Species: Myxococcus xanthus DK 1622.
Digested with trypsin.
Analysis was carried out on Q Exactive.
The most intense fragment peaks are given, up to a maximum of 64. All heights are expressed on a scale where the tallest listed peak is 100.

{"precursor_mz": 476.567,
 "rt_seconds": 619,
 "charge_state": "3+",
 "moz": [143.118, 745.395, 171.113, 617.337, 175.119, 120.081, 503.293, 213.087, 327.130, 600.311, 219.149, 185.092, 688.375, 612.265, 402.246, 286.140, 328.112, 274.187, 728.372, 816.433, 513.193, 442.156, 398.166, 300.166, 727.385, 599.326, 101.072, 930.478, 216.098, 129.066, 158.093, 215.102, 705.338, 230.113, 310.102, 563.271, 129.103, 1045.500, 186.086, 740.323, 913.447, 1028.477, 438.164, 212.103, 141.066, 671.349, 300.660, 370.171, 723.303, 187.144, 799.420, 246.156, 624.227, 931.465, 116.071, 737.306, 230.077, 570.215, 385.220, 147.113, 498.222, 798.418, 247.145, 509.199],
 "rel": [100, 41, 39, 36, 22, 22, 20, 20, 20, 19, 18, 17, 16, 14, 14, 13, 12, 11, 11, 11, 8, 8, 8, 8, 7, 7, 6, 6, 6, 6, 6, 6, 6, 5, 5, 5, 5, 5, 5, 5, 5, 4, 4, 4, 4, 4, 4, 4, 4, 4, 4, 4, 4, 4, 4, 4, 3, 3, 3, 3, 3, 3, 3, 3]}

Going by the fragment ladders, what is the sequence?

The 3+ precursor at m/z 476.567 corresponds to a neutral mass of 1426.679 Da.

y-ion ladder, read starting at the C-terminus, from H2O plus a proton (19.018):
y1 175.119: +156.101 = R
y2 274.187: +99.068 = V
y3 402.246: +128.059 = Q
y4 503.293: +101.047 = T
y5 617.337: +114.044 = N
y6 688.375: +71.038 = A
y7 745.395: +57.020 = G
y8 816.433: +71.038 = A
y9 930.478: +114.045 = N
y10 1045.500: +115.022 = D
MH+ exceeds the last y ion by 382.19, corresponding to a stretch that the mass alone does not identify

Take a proton (1.007) as the start and read the b series from the N-terminus:
b2 171.113: +170.106 = a gap that fits A + V, or G + L/I (order open)
b3 286.140: +115.027 = D
b5 498.222: +212.082 = a gap that fits D + P (order open)
b6 612.265: +114.043 = N
b(n) 740.323: +128.058 = a gap that fits Q, or A + G (order open)

Given the precursor mass, the b ion at 286.140 and the y ion at 1045.500 break bonds that are 97.05 apart: P

Together the steps give <gap 170.106>DPDNAGANTQVR, with each open stretch written as its mass.

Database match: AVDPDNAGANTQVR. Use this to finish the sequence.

Gap 170.106 -> AV (170.106)
Calculated mass 1426.680 Da; observed 1426.679 Da.

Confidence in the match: 99%
Peaks accounted for:
- imm Q, 101.07
- AG internal, 129.07
- a2, 143.12
- y1-NH3, 158.09
- b2, 171.11
- y1, 175.12
- DP-CO internal, 185.09
- NA internal, 186.09
- TQ-H2O internal, 212.10
- DP internal, 213.09
- VD internal, 215.10
- NT internal, 216.10
- DN internal, 230.08
- TQ internal, 230.11
- y2, 274.19
- b3, 286.14
- y5-H2O²⁺, 300.17
- y5-NH3²⁺, 300.66
- PDN internal, 327.13
- DPD internal, 328.11
- y3-NH3, 385.22
- PDNA internal, 398.17
- y3, 402.25
- DPDN internal, 442.16
- b5, 498.22
- y4, 503.29
- y11-NH3²⁺, 563.27
- y5-H2O, 599.33
- y5-NH3, 600.31
- b6, 612.27
- y5, 617.34
- y6-NH3, 671.35
- y6, 688.38
- y7-H2O, 727.39
- y7-NH3, 728.37
- b8, 740.32
- y7, 745.40
- y8-H2O, 798.42
- y8, 816.43
- y9-NH3, 913.45
- y9, 930.48
- y10-NH3, 1028.48
- y10, 1045.50